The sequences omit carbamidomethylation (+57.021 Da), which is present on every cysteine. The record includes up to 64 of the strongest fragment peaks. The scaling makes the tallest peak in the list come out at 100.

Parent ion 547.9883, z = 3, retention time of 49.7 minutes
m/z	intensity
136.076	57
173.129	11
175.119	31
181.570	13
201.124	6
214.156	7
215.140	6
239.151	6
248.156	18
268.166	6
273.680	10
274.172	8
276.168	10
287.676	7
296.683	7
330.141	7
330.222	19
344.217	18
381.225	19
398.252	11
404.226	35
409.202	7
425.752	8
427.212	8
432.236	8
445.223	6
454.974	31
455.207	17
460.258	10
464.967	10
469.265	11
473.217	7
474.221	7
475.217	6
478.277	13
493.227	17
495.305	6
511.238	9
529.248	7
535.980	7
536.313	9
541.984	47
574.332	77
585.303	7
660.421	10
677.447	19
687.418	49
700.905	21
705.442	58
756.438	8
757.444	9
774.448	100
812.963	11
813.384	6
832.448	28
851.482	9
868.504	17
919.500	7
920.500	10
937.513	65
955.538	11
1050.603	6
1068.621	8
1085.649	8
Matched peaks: y1 = 175.119, y2 = 276.168, y3 = 404.226, y4 = 574.332, y5 = 687.418, y6 = 774.448, y7 = 937.513, y8 = 1050.603, y11^2 = 700.905, y12^2 = 757.444, b3 = 398.252, b4 = 495.305, b4^2 = 248.156, b5^2 = 296.683, b6 = 705.442, b7 = 868.504, b8 = 955.538, b8^2 = 478.277, b9 = 1068.621, y6-H2O = 756.438, y7-H2O = 919.500, y7-H2O^2 = 460.258, b3-NH3 = 381.225, b4-H2O^2 = 239.151, b5-H2O^2 = 287.676, b7-NH3 = 851.482, b7-H2O^2 = 425.752, a2 = 214.156, a6 = 677.447, prec-H2O^3 = 541.984, int SL-CO = 173.129, int SL = 201.124, immonium Y = 136.076
Call: QIRPPIYSLK(ac)QTR 99%
Monoisotopic mass: 1640.9362 Da
Mass error: +4.2 ppm
Intensity explained: 70%
Bonds covered: 12 of 12
Source protein: 1,3-beta-glucan synthase component FKS1 (FKS1, P38631)
Protein's organism: Saccharomyces cerevisiae
Measured neutral mass: 1640.943 Da

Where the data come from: This sample is of Saccharomyces cerevisiae origin. Sample details: material: cells; medium: medium lacking leucine and uracil. The peptides result from digestion with trypsin. The mass spectrometer used was Orbitrap Eclipse, with HCD as the fragmentation method.